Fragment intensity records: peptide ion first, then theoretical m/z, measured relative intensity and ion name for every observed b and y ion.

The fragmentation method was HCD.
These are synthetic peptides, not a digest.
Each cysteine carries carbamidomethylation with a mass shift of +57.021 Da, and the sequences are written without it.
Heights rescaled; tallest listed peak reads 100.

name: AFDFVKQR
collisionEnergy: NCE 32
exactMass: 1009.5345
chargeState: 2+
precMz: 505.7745
mz: [175.119, 219.113, 303.178, 334.140, 339.208, 396.722, 431.272, 470.256, 481.208, 530.341, 677.409, 792.436, 939.505]
I: [46, 17, 12, 29, 16, 29, 38, 39, 3, 37, 39, 100, 5]
assignment: ["y1", "b2", "y2", "b3", "y5++", "y6++", "y3", "y7++", "b4", "y4", "y5", "y6", "y7"]

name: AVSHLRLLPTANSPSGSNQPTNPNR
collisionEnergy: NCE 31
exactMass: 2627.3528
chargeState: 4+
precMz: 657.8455
mz: [171.113, 175.119, 193.611, 258.145, 289.162, 301.156, 332.698, 349.683, 386.215, 389.240, 395.204, 445.782, 494.309, 500.258, 508.288, 544.832, 580.351, 601.305, 634.803, 637.372, 644.341, 664.389, 680.888, 698.358, 772.931, 777.473, 801.442, 826.417, 844.958, 890.557, 901.979, 940.460, 966.008, 1027.492, 1084.513, 1088.657, 1159.695, 1268.598, 1273.738, 1360.770]
I: [6, 6, 2, 1, 2, 1, 2, 15, 24, 4, 2, 9, 2, 13, 2, 6, 7, 17, 1, 15, 4, 3, 26, 100, 5, 4, 5, 6, 5, 30, 4, 3, 2, 1, 1, 2, 3, 1, 4, 5]
assignment: ["b2", "y1", "y3++", "b3", "y2", "y5++", "b6++", "y6++", "y3", "b7++", "b4", "b8++", "b9++", "y4", "b5", "b10++", "b11++", "y5", "y12++", "b12++", "b19+++", "b6", "b13++", "y6", "b15++", "b7", "b16++", "y7", "b17++", "b8", "b18++", "y8", "b19++", "y9", "y10", "b10", "b11", "y12", "b12", "b13"]

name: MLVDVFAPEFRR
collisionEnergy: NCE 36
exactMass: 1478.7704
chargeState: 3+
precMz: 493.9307
mz: [175.119, 239.648, 245.132, 331.220, 352.696, 388.214, 459.227, 461.748, 478.288, 511.283, 568.796, 607.331, 618.330, 674.872, 704.384, 775.421, 922.489, 1021.558, 1136.585]
I: [34, 7, 36, 1, 38, 25, 1, 34, 13, 100, 55, 3, 65, 21, 36, 14, 11, 2, 3]
assignment: ["y1", "y3++", "b2", "y2", "y5++", "y6++", "b4", "y7++", "y3", "y8++", "y9++", "y4", "y10++", "y11++", "y5", "y6", "y7", "y8", "y9"]

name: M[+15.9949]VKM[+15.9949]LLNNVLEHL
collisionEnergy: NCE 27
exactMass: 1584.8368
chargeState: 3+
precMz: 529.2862
mz: [132.102, 247.111, 261.624, 269.161, 305.682, 318.166, 374.708, 375.206, 398.203, 419.725, 431.730, 488.751, 511.287, 522.241, 538.286, 606.326, 610.356, 635.326, 670.374, 724.399, 748.410, 838.442, 862.453, 976.495]
I: [19, 7, 6, 41, 3, 16, 8, 7, 18, 4, 18, 41, 100, 17, 16, 3, 31, 78, 9, 33, 20, 52, 8, 8]
assignment: ["y1", "b2", "b4++", "y2", "y5++", "b5++", "b6++", "b3", "y3", "y7++", "b7++", "b8++", "y4", "b4", "b9++", "y10++", "y5", "b5", "y11++", "y6", "b6", "y7", "b7", "b8"]

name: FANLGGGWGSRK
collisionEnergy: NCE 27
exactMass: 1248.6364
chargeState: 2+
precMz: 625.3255
mz: [147.113, 219.113, 303.214, 333.156, 390.246, 402.709, 446.240, 447.267, 459.251, 503.261, 516.273, 551.791, 560.283, 617.304, 633.347, 690.368, 747.390, 803.383, 804.411, 917.495, 1031.538, 1102.575, 1103.538]
I: [3, 20, 1, 61, 2, 4, 10, 11, 9, 4, 55, 23, 3, 16, 7, 10, 27, 1, 100, 20, 17, 2, 3]
assignment: ["y1", "b2", "y2", "b3", "y3", "y8++", "b4", "y4", "y9++", "b5", "y10++", "y11++", "b6", "b7", "y5", "y6", "y7", "b8", "y8", "y9", "y10", "y11", "b11"]

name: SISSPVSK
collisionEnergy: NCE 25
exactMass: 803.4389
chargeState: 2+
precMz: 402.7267
mz: [201.123, 234.145, 430.266, 517.298, 604.330]
I: [20, 6, 13, 5, 100]
assignment: ["b2", "y2", "y4", "y5", "y6"]

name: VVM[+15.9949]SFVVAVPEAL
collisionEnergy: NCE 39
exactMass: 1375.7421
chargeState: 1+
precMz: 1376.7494
mz: [132.102, 199.144, 203.139, 346.180, 429.234, 433.212, 528.303, 580.280, 679.348, 778.417, 849.454]
I: [3, 65, 3, 100, 18, 27, 2, 79, 35, 3, 2]
assignment: ["y1", "b2", "y2", "b3", "y4", "b4", "y5", "b5", "b6", "b7", "b8"]

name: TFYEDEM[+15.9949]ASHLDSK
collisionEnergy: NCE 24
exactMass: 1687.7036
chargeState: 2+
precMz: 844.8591
mz: [234.145, 249.123, 349.172, 412.187, 462.256, 541.229, 599.315, 639.269, 656.256, 686.347, 720.801, 757.384, 794.335, 904.419, 1033.462, 1148.489, 1227.462, 1277.531, 1340.546, 1440.595, 1455.573]
I: [50, 40, 20, 15, 15, 5, 10, 10, 5, 15, 100, 15, 10, 10, 15, 25, 5, 20, 10, 25, 25]
assignment: ["y2", "b2", "y3", "b3", "y4", "b4", "y5", "y11++", "b5", "y6", "y12++", "y7", "y13++", "y8", "y9", "y10", "b10", "y11", "b11", "y12", "b12"]

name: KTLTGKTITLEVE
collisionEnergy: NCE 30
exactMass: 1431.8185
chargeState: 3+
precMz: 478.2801
mz: [148.060, 230.150, 247.129, 343.234, 422.269, 444.282, 472.792, 501.303, 529.334, 593.856, 602.345, 629.398, 643.390, 730.446, 843.530, 944.578, 1057.662, 1186.704]
I: [100, 4, 25, 5, 2, 7, 9, 4, 10, 18, 1, 8, 5, 4, 5, 4, 2, 4]
assignment: ["y1", "b2", "y2", "b3", "b8++", "b4", "b9++", "b5", "b10++", "b11++", "y11++", "b6", "b12++", "b7", "b8", "b9", "b10", "b11"]

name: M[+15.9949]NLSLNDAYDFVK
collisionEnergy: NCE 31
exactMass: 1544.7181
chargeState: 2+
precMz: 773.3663
mz: [147.113, 246.181, 262.086, 375.170, 393.250, 462.202, 508.277, 671.340, 742.377, 804.356, 857.404, 875.393, 971.447, 1084.531, 1171.563, 1284.647, 1398.690]
I: [15, 10, 100, 78, 21, 10, 23, 15, 21, 2, 15, 2, 36, 27, 69, 17, 5]
assignment: ["y1", "y2", "b2", "b3", "y3", "b4", "y4", "y5", "y6", "b7", "y7", "b8", "y8", "y9", "y10", "y11", "y12"]

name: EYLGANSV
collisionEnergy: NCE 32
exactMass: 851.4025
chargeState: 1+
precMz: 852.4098
mz: [205.118, 293.113, 319.161, 447.220, 463.219, 534.256, 560.304]
I: [24, 100, 20, 11, 15, 18, 21]
assignment: ["y2", "b2", "y3", "y5", "b4", "b5", "y6"]

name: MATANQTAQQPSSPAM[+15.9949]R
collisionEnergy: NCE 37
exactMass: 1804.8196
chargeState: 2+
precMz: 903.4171
mz: [175.119, 203.085, 304.133, 322.154, 375.170, 393.191, 489.213, 490.244, 577.276, 617.271, 664.308, 718.319, 761.361, 789.356, 889.420, 917.415, 1017.478, 1088.515, 1189.563, 1317.622, 1431.665]
I: [16, 24, 27, 5, 5, 2, 11, 36, 11, 7, 5, 4, 100, 4, 20, 2, 20, 22, 18, 5, 5]
assignment: ["y1", "b2", "b3", "y2", "b4", "y3", "b5", "y4", "y5", "b6", "y6", "b7", "y7", "b8", "y8", "b9", "y9", "y10", "y11", "y12", "y13"]

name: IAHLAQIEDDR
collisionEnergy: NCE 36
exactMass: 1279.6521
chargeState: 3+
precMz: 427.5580
mz: [175.119, 185.128, 253.658, 290.146, 322.187, 405.173, 435.271, 506.309, 534.215, 634.367, 647.299, 846.395, 959.479]
I: [57, 2, 2, 100, 86, 32, 20, 20, 45, 15, 16, 3, 2]
assignment: ["y1", "b2", "b5++", "y2", "b3", "y3", "b4", "b5", "y4", "b6", "y5", "y7", "y8"]